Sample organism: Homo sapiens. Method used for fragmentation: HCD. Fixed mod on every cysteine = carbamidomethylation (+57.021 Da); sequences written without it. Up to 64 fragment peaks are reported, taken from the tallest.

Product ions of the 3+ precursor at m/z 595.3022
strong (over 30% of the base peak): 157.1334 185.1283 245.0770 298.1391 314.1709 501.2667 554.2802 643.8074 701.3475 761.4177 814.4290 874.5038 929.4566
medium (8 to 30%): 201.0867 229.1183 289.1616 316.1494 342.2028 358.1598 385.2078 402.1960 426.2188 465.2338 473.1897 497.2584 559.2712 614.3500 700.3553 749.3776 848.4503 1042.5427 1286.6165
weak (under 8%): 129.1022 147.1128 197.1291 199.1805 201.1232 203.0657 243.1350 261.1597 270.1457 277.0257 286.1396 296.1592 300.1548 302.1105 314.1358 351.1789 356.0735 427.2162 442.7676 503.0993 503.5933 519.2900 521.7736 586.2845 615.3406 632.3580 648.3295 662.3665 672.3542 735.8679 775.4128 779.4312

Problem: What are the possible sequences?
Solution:
1. ALEAIDELDLFGAHGGR - 99%

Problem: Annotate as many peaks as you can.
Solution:
mz,ion
289.1616,y3+
426.2188,y4+
497.2584,y5+
554.2802,y6+
701.3475,y7+
351.1789,y7++
814.4290,y8+
929.4566,y9+
465.2338,y9++
1042.5427,y10+
521.7736,y10++
1286.6165,y12+
643.8074,y12++
700.3553,y13++
735.8679,y14++
185.1283,b2+
314.1709,b3+
385.2078,b4+
296.1592,b3-H2O+
157.1334,a2+
201.0867,int. EA
201.1232,int. ID-CO
229.1183,int. ID
243.1350,int. LE
245.0770,int. DE
261.1597,int. LF
300.1548,int. AID
342.2028,int. LDL
358.1598,int. IDE
473.1897,int. DELD

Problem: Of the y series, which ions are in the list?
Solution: y3, y4, y5, y6, y7, y8, y9, y10, y12, y13 and y14.

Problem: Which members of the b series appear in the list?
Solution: b2, b3 and b4.

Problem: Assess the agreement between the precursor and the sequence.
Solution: The expected m/z is 595.3040, making the error -3.0 ppm.

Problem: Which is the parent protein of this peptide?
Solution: Phosphorylase b kinase regulatory subunit alpha, liver isoform (PHKA2, P46019), residues 208 to 224.